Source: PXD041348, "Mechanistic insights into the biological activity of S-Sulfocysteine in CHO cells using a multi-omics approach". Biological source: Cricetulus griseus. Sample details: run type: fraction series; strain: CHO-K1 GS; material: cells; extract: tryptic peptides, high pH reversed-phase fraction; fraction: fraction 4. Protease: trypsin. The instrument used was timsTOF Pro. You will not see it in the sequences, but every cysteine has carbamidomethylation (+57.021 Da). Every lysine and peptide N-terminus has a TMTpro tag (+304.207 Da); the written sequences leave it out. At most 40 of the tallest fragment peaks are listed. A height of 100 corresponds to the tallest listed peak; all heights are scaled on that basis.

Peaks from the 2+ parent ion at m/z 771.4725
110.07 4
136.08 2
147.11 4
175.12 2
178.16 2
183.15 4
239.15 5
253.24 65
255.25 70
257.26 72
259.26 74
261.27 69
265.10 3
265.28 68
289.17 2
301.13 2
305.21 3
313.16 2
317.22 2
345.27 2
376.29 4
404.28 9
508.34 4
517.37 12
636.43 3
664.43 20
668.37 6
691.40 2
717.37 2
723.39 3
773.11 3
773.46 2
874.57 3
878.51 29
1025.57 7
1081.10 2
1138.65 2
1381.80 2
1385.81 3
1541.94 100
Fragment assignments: {"precursor": 1541.94, "y5": 878.51, "b3": 664.43, "b2": 517.37, "b1": 404.28, "y6": 1025.57, "y3": 668.37, "a1": 376.29, "y2": 508.34, "a3": 636.43, "b5": 874.57, "cleaved tag": 305.21, "y7": 1138.65}
Suggested sequence: VLFPLCGK
Match confidence: high, 90%
Formula: C60[13C]14H122N12[15N]4O16S | Monoisotopic mass: 1540.9297 Da | Precursor mass error: +0.5 ppm | Bond coverage: 5 of 7 | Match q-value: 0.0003 | Species: Cricetulus griseus | Residues the ladder does not order: P4-L5, G7-K8